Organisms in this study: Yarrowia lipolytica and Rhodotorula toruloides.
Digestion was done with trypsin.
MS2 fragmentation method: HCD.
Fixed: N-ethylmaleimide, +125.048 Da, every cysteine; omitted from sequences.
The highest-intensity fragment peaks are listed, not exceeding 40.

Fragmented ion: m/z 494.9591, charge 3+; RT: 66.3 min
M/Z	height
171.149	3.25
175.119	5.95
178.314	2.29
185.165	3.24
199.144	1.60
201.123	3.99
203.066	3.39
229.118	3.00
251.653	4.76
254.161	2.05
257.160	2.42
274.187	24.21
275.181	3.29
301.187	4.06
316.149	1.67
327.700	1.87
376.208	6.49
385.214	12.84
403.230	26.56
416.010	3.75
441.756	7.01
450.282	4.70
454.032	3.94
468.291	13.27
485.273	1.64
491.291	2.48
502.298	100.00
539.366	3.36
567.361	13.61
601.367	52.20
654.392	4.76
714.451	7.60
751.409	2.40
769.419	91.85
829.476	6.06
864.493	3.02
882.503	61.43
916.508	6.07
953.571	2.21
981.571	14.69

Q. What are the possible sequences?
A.
  RPLTVSDLVVEVR | 0.99

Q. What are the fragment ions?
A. 175.12 [y1]; 274.19 [y2]; 403.23 [y3]; 502.30 [y4]; 251.65 [y4++]; 601.37 [y5]; 301.19 [y5++]; 714.45 [y6]; 829.48 [y7]; 916.51 [y8]; 254.16 [b2]; 468.29 [b4]; 567.36 [b5]; 654.39 [b6]; 327.70 [b6++]; 769.42 [b7]; 385.21 [b7++]; 882.50 [b8]; 441.76 [b8++]; 981.57 [b9]; 491.29 [b9++]; 257.16 [y2-NH3]; 485.27 [y4-NH3]; 450.28 [b4-H2O]; 275.18 [b5-H2O++]; 751.41 [b7-H2O]; 376.21 [b7-H2O++]; 864.49 [b8-H2O]; 539.37 [a5]; 953.57 [a9]; 171.15 [internal-VV-CO]; 199.14 [internal-VV]; 201.12 [internal-TV]; 203.07 [internal-SD]; 229.12 [internal-DL]; 316.15 [internal-SDL]